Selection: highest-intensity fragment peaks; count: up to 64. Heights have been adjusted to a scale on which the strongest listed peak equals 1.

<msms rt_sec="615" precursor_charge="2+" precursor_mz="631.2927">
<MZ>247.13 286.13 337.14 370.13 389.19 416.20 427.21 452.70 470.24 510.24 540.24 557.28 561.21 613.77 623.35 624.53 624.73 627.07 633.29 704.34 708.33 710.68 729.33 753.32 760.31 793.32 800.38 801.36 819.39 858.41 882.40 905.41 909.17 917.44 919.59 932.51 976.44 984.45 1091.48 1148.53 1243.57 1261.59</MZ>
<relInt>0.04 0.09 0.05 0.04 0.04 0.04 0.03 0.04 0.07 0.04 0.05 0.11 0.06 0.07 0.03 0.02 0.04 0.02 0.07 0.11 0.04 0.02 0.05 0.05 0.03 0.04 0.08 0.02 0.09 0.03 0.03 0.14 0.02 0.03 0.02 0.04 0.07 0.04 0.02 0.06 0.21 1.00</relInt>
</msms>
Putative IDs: {"LGDASNFSTHGR": "99%"}
Molecular formula: C52H80N18O19
Precursor mass error: -11.0 ppm
Share of listed intensity explained: 51%
Backbone bonds with an ion: 6 of 11
Source protein: Zn(2)-C6 fungal-type domain-containing protein (PDIGIT_LOCUS5808, A0A9W4XIE2)
Protein's organism: Periconia digitata
Measured neutral mass: 1260.571 Da
Order taken from the database: L1-G2, S5-N6, T9-R12
Matched peaks: 470.24 = y4; 557.28 = y5; 704.34 = y6; 905.41 = y8; 976.44 = y9; 1091.48 = y10; 286.13 = b3; 801.36 = y7-NH3; 1261.59 = precursor

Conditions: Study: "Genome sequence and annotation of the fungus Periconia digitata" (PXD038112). The material is from Periconia digitata. Recorded for this sample: strain: Y3 (CNCM I-4278); material: mycelium. Digestion: trypsin. Instrument for these spectra: timsTOF Pro.